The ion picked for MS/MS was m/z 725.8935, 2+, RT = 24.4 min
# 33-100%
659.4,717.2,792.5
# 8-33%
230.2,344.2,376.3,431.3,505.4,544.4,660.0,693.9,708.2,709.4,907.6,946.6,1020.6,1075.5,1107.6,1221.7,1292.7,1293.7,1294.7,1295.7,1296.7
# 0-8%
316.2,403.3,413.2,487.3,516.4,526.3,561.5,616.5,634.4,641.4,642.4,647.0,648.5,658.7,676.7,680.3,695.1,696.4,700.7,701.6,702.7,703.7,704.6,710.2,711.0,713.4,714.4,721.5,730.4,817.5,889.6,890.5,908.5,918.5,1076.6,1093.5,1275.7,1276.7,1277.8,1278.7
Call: (+229.16)-NSIDASEEK(+229.16)
Confidence in the match: 99%
Chemical formula: C55[13C]8H105N13[15N]2O23 | Calculated mass: 1449.7717 Da | Error: +0.5 ppm | Species: Homo sapiens | Neutral mass: 1449.772 Da
Peak annotations:
376.3: y1
505.4: y2
634.4: y3
721.5: y4
792.5: y5
907.6: y6
1020.6: y7
1107.6: y8
344.2: b1
431.3: b2
544.4: b3
659.4: b4
730.4: b5
817.5: b6
946.6: b7
1075.5: b8
487.3: y2-H2O
616.5: y3-H2O
889.6: y6-H2O
890.5: y6-NH3
413.2: b2-H2O
526.3: b3-H2O
641.4: b4-H2O
642.4: b4-NH3
713.4: b5-NH3
316.2: a1
403.3: a2
516.4: a3
717.2: p-H2O^2+
908.5: y6 13C
1076.6: b8 13C

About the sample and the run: Sample species: Homo sapiens. The proteins were cleaved with trypsin. Instrument: Orbitrap Fusion Lumos, CID. Fragment m/z values are accurate only to about 0.5.